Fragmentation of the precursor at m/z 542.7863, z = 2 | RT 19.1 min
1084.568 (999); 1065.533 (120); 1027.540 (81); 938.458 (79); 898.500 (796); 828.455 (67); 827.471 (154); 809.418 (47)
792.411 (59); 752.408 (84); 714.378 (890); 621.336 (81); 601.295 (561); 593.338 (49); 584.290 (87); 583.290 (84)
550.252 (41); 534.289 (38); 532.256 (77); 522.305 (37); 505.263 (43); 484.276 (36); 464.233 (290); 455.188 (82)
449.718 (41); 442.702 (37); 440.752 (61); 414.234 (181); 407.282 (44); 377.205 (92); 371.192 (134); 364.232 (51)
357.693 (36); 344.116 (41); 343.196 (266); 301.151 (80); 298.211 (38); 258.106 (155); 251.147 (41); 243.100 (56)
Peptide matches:
1) GEAILHSTEK	99%
Mods: none
Calculated mass: 1083.5560 Da
Precursor mass error: +1.9 ppm
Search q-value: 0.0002
Species: Caulobacter vibrioides
Order not shown by the fragments: none
Ions assigned:
1084.568 (999) <precursor>; 1065.533 (120) <?>; 1027.540 (81) <y9>; 938.458 (79) <b9>; 898.500 (796) <y8>; 828.455 (67) <?>; 827.471 (154) <?>; 809.418 (47) <b8>
792.411 (59) <?>; 752.408 (84) <?>; 714.378 (890) <y6>; 621.336 (81) <b6>; 601.295 (561) <y5>; 593.338 (49) <a6>; 584.290 (87) <?>; 583.290 (84) <?>
550.252 (41) <?>; 534.289 (38) <?>; 532.256 (77) <?>; 522.305 (37) <?>; 505.263 (43) <?>; 484.276 (36) <b5>; 464.233 (290) <y4>; 455.188 (82) <internal HSTE>
449.718 (41) <?>; 442.702 (37) <?>; 440.752 (61) <y8-18^2>; 414.234 (181) <y7^2>; 407.282 (44) <?>; 377.205 (92) <y3>; 371.192 (134) <b4>; 364.232 (51) <internal ILH>
357.693 (36) <y6^2>; 344.116 (41) <?>; 343.196 (266) <a4>; 301.151 (80) <y5^2>; 298.211 (38) <internal AIL>; 258.106 (155) <b3>; 251.147 (41) <?>; 243.100 (56) <?>

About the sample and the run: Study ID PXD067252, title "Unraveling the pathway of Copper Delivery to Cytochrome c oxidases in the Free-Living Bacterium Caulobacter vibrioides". Sample: Caulobacter vibrioides NA1000. Digest: trypsin. Measurements were performed with timsTOF Pro as the instrument.